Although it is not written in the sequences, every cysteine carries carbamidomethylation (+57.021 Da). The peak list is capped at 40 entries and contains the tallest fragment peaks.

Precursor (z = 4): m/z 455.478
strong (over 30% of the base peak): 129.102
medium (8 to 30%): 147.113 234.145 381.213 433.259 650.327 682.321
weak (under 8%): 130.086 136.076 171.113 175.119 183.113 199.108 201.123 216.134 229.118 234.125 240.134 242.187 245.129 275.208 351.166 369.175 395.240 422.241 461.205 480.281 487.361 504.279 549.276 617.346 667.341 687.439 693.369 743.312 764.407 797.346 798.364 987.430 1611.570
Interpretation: SKPFTDNHQFHVFSK (prob. 0.99)
Modified residues: none
Molecular formula: C84H119N23O23
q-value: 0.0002
From protein: Elongation factor Tu (G4V780)
Residues whose order the peaks leave open: S1-K2, P3-Q9
Identified fragments:
mz,ion
129.102,y1-H2O
130.086,y1-NH3
147.113,y1
199.108,b2-NH3
216.134,b2
234.145,y2
381.213,y3
461.205,PFTD internal
480.281,y4
617.346,y5
764.407,y6

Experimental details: The biological source of the sample is Schistosoma mansoni. Experimental condition: material: esophageal fragment; time: adult, 45 days after mouse infection. The peptides come from proteins digested with trypsin.